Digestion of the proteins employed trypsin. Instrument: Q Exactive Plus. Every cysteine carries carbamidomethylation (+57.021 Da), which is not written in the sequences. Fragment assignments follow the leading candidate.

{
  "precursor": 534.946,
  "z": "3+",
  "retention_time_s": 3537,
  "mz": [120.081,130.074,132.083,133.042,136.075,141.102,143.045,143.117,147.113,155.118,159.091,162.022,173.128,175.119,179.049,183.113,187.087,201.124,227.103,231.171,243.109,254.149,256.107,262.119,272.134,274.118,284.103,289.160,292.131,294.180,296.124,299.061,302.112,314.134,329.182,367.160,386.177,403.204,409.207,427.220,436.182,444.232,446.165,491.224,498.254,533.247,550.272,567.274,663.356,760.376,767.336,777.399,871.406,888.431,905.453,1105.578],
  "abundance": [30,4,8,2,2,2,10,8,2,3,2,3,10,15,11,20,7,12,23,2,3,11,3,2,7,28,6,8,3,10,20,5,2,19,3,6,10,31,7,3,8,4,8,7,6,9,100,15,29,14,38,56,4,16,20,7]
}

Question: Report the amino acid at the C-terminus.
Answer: The residue is arginine (R).

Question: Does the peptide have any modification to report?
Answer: No modifications to list.

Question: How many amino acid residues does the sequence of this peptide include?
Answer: Residues: 14.

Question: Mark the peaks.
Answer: 120.081 is immonium F, 173.128 is a2, 175.119 is y1, 183.113 is b2-H2O, 201.124 is b2, 227.103 is int. PE, 243.109 is int. QN, 254.149 is b3-H2O, 262.119 is int. FN, 272.134 is y2-NH3, 289.160 is y2, 296.124 is int. PES-H2O, 314.134 is int. PES, 329.182 is int. SLQ, 386.177 is y3-NH3, 403.204 is y3, 427.220 is int. PESL, 498.254 is b5, 533.247 is y4-NH3, 550.272 is y4, 567.274 is b6-H2O, 663.356 is y5, 760.376 is y6-NH3, 777.399 is y6, 888.431 is y7-NH3, 905.453 is y7, 1105.578 is y9

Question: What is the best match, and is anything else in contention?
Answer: {"LSAPESLQNLFNNR": "99%"}

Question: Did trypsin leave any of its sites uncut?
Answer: It has none.